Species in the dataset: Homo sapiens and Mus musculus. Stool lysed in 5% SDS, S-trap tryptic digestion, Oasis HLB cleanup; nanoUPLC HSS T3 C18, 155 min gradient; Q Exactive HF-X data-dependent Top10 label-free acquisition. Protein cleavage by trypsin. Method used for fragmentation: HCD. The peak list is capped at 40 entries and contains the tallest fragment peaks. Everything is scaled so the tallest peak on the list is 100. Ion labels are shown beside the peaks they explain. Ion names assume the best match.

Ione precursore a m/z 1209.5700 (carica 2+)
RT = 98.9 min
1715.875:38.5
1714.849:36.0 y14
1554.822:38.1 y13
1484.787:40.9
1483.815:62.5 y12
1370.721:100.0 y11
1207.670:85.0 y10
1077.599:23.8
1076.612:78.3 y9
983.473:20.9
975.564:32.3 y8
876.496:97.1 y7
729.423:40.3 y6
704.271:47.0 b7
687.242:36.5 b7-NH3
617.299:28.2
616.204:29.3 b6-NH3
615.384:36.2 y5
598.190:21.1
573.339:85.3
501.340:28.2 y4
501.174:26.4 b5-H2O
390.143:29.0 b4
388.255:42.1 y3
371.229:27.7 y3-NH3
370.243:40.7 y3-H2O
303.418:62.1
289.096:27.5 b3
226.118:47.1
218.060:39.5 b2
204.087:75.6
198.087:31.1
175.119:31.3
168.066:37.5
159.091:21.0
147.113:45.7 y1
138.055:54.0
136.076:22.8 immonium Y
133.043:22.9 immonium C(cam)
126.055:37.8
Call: GC[Carbamidomethyl]ATENAC[Carbamidomethyl]ALYMTVFNNIQIK (secure)
Mods: carbamidomethylation on C2 and carbamidomethylation on C8
Formula: C103H164N28O33S3
Calculated monoisotopic mass: 2417.1178 Da
Cleavages seen: 16 of 20
Protein's organism: Mus musculus
Observed mass: 2417.125 Da
Residues whose order the peaks leave open: G1-C2, E5-A7, Q19-I20